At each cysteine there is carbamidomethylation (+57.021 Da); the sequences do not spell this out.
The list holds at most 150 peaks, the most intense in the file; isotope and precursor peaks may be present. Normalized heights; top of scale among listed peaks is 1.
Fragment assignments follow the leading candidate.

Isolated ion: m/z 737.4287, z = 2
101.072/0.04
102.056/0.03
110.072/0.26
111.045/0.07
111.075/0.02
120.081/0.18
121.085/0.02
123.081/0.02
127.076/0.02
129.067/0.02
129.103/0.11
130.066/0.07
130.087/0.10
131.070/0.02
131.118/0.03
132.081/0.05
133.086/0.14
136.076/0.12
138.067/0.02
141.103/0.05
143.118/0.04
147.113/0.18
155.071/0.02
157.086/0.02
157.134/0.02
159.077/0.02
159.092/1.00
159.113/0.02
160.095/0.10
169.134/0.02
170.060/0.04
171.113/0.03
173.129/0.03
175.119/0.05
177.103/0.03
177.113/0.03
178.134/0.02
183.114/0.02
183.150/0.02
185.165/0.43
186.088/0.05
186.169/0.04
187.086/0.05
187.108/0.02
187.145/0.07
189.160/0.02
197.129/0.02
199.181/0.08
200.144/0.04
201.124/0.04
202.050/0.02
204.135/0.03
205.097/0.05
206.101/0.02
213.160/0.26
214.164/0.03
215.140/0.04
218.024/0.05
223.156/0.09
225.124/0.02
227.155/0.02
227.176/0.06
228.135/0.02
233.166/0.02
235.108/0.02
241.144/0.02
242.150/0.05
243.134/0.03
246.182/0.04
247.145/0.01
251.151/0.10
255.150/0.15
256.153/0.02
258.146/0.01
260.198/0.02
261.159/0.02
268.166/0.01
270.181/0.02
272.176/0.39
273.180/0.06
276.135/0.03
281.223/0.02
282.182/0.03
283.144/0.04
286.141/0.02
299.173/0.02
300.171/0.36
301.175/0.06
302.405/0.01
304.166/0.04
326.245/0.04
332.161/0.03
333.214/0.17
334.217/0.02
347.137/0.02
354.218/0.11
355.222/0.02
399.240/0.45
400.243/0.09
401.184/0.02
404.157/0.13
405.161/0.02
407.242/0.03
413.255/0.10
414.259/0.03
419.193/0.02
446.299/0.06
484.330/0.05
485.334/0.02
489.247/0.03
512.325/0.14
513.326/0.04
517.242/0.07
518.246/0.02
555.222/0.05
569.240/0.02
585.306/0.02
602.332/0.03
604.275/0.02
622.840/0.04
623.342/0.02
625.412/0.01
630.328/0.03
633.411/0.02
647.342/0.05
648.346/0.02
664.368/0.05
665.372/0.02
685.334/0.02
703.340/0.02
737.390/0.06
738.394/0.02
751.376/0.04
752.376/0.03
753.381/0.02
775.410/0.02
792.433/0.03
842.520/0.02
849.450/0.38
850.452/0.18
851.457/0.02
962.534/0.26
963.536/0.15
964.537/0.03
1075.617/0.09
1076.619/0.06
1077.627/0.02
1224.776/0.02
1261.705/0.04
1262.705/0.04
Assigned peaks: 101.072 [imm. Q], 129.103 [y1-H2O], 130.087 [y1-NH3], 143.118 [int IG-CO], 147.113 [y1], 159.092 [imm. W], 159.113 [int SV-CO], 160.095 [imm. W isotope], 171.113 [int IG], 173.129 [int IS-CO], 183.114 [int IS-H2O], 185.165 [a2], 186.088 [int GQ], 186.169 [a2 isotope], 187.108 [int SV], 199.181 [int LI-CO], 201.124 [int IS], 213.160 [b2], 214.164 [b2 isotope], 227.176 [int LI], 246.182 [y2], 272.176 [int IW-CO], 273.180 [int IW-CO isotope], 299.173 [int IGQ], 300.171 [int IW], 301.175 [int IW isotope], 304.166 [int W[Dioxidation]I-CO], 332.161 [int W[Dioxidation]I], 333.214 [y3], 334.217 [y3 isotope], 347.137 [int QW[Dioxidation]], 399.240 [b3], 400.243 [b3 isotope], 401.184 [int W[Dioxidation]IS-H2O], 404.157 [int GQW[Dioxidation]], 405.161 [int GQW[Dioxidation] isotope], 413.255 [int IWL], 414.259 [int IWL isotope], 419.193 [int W[Dioxidation]IS], 446.299 [y4], 484.330 [a4], 485.334 [a4 isotope], 512.325 [b4], 513.326 [b4 isotope], 517.242 [int IGQW[Dioxidation]], 518.246 [int IGQW[Dioxidation] isotope], 622.840 [y10-NH3 2+], 623.342 [y10-NH3 2+ isotope], 625.412 [b5], 647.342 [y5-NH3], 648.346 [y5-NH3 isotope], 664.368 [y5], 665.372 [y5 isotope], 792.433 [y6], 849.450 [y7], 850.452 [y7 isotope], 851.457 [y7 2nd isotope], 962.534 [y8], 963.536 [y8 isotope], 964.537 [y8 2nd isotope], 1075.617 [y9], 1076.619 [y9 isotope], 1077.627 [y9 2nd isotope], 1261.705 [y10], 1262.705 [y10 isotope]
Rank 1: VIWLIGQW[Dioxidation]ISVK 90%
Mods: dioxidation on W8; Molecular formula: C72H112N16O17; Precursor error: +2.5 ppm; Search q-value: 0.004; Protein match: Importin-11 (IPO11, Q9UI26); Residues: 496-507; Stretches of unproven order: V1-I2

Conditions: Source organism: Homo sapiens. Experimental condition: strain: U2OS; material: cells; treatment: MG132 (proteasome inhibitor); dose: 10 µM; time: 4 h; medium: DMEM with 10% fetal bovine serum; extract: diGly (K-ε-GG) antibody enrichment; fraction: pool P1. Proteins were digested with trypsin. Which instrument and fragmentation? Q Exactive and HCD.